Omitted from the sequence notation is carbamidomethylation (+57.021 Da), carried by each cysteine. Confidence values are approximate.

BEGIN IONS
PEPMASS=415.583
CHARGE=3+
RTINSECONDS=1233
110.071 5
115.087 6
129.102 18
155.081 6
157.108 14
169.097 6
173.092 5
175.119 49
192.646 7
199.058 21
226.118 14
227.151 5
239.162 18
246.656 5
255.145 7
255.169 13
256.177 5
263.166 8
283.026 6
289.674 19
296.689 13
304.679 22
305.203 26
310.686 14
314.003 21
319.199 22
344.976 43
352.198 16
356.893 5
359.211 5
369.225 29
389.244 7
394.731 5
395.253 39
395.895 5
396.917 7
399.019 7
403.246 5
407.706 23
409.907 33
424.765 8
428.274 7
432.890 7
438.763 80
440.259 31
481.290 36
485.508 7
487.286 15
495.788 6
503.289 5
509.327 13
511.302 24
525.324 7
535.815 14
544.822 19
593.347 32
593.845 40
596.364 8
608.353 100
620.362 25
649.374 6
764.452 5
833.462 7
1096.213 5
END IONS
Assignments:
175.12,y1
369.23,y3
440.26,y4
511.30,y5
608.35,y6
304.68,y6^2
833.46,y8
544.82,y10^2
157.11,b2^2
509.33,b4
255.17,b4^2
319.20,b5^2
403.25,b7^2
438.76,b8^2
487.29,b9^2
535.82,b10^2
255.15,y2-17
352.20,y3-17
395.25,b3-17
246.66,b4-17^2
620.36,b5-17
310.69,b5-17^2
359.21,b6-17^2
394.73,b7-17^2
409.91,prec-17^3
169.10,int. PA
226.12,int. PQ
256.18,int. RV
481.29,int. RVPQ
What it could be:
* RRVPQPAAPPR, 99%
Mods: none
Calculated mass: 1243.7262 Da
Share of listed intensity explained: 61%
Protein: Myocyte-specific enhancer factor 2B (MEF2B, Q02080)
Protein's organism: Homo sapiens
Order not shown by the fragments: none

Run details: Organism(s): Homo sapiens. Dissociation method: HCD.